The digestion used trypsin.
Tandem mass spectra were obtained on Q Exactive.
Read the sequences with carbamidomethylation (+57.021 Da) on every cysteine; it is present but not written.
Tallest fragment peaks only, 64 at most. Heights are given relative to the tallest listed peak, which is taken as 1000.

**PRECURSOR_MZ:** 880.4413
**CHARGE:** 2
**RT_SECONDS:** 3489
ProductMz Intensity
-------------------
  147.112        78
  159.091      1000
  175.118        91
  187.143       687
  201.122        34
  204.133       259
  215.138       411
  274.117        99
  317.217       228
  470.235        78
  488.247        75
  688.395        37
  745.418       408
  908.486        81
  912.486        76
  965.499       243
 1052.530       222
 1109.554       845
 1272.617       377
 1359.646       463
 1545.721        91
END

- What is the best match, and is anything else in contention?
  TIWSYGSGYGGNSLLGK (99%)

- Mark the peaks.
  y(1) at 147.11 | y(2) at 204.13 | y(3) at 317.22 | y(7) at 688.40 | y(8) at 745.42 | y(9) at 908.49 | y(10) at 965.50 | y(11) at 1052.53 | y(12) at 1109.55 | y(13) at 1272.62 | y(14) at 1359.65 | y(15) at 1545.72 | b(2) at 215.14 | b(4) at 488.25 | b(4)-H2O at 470.24 | a(2) at 187.14 | int(SL) at 201.12 | int(WS) at 274.12 | immonium W at 159.09

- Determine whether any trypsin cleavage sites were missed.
  Count: 0.

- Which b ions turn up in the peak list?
  b2 and b4.